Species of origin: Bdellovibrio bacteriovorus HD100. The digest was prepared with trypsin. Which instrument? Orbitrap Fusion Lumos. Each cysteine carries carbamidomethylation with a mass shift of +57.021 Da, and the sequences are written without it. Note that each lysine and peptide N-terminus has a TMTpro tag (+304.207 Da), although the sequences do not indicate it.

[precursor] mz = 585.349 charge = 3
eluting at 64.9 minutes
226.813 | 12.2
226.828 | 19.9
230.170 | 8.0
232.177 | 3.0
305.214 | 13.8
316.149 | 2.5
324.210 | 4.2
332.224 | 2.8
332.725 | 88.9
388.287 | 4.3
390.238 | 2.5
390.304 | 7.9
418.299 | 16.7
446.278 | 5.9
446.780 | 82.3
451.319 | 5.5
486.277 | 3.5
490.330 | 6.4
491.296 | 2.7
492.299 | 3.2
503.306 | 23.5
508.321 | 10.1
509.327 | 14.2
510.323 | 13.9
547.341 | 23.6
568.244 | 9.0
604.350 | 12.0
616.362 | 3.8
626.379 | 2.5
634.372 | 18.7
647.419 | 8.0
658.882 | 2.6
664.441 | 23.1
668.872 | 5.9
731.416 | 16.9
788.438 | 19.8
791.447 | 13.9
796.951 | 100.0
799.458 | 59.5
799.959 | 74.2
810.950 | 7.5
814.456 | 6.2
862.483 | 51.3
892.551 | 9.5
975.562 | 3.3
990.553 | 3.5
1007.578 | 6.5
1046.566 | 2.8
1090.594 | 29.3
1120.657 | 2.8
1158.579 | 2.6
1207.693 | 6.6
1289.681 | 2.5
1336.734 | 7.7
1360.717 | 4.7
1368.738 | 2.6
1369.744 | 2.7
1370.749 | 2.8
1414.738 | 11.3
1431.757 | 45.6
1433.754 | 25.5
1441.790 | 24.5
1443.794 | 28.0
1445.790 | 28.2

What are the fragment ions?
m/z 664.441: y3 +GKR
m/z 332.725: y3(2+)
m/z 390.238: y4(2+) +D
m/z 892.551: y5 +L
m/z 446.780: y5(2+)
m/z 1007.578: y6 +D
m/z 1120.657: y7 +L
m/z 1207.693: y8 +S
m/z 604.350: y8(2+)
m/z 1336.734: y9 +E
m/z 668.872: y9(2+)
m/z 418.299: b1 +L
m/z 547.341: b2 +E
m/z 634.372: b3 +S
m/z 862.483: b5 +LD
m/z 975.562: b6 +L
m/z 1090.594: b7 +D
m/z 647.419: y3-NH3
m/z 324.210: y3-NH3(2+)
m/z 990.553: y6-NH3
m/z 616.362: b3-H2O
m/z 390.304: a1
m/z 316.149: int(SLD)
m/z 305.214: tag ion

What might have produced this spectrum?
LESLDLDGKR - confident

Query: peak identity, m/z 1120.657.
m/z 1120.657 is identified as y7, representing the last 7 residues (LDLDGKR), charge 1+.

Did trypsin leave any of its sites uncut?
Yes: after K9 (1 in all).

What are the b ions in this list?
b1, b2, b3, b5, b6 and b7.

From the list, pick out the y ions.
y3, y4, y5, y6, y7, y8 and y9.